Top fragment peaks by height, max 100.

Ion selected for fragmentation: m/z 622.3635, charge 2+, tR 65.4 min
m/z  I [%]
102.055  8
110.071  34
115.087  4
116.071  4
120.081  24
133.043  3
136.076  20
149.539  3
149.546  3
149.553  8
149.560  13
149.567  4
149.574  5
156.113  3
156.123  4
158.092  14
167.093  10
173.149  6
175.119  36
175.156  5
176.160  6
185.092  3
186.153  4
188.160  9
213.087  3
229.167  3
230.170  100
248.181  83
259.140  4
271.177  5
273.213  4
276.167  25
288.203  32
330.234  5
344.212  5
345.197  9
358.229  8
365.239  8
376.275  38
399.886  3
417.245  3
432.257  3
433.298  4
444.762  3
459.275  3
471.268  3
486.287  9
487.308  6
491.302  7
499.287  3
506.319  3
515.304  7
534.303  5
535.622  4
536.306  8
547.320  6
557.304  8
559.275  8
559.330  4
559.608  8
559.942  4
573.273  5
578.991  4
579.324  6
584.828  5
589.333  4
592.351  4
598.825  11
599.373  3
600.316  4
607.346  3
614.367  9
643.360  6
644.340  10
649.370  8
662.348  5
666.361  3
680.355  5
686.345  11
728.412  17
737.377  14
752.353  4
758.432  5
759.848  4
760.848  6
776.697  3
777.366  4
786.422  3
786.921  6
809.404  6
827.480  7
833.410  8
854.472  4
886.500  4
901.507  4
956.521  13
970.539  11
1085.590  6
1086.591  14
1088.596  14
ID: (+229.16)-QQLEVELR [0.99]
Modifications: a TMT 6/10/11-plex tag on the N-terminus | Chemical formula: C51[13C]4H95N14[15N]O17 | Mass error: -0.8 ppm | Explained intensity: 29% | Bond coverage: 7 of 7 | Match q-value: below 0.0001 | Order taken from the database: none
Annotated peaks:
mz,ion
102.055,immonium E
158.092,y1-NH3
175.119,y1
230.170,tag ion
271.177,y2-NH3
288.203,y2
330.234,a1
358.229,b1
417.245,y3
486.287,b2
499.287,y4-NH3
599.373,b3
728.412,b4
758.432,y6
827.480,b5
886.500,y7
956.521,b6

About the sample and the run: This one is from Sus scrofa domesticus. Recorded for this sample: strain: Large White; material: myocardial tissue. The protease here was trypsin. How were the spectra acquired? On Orbitrap Fusion, using HCD.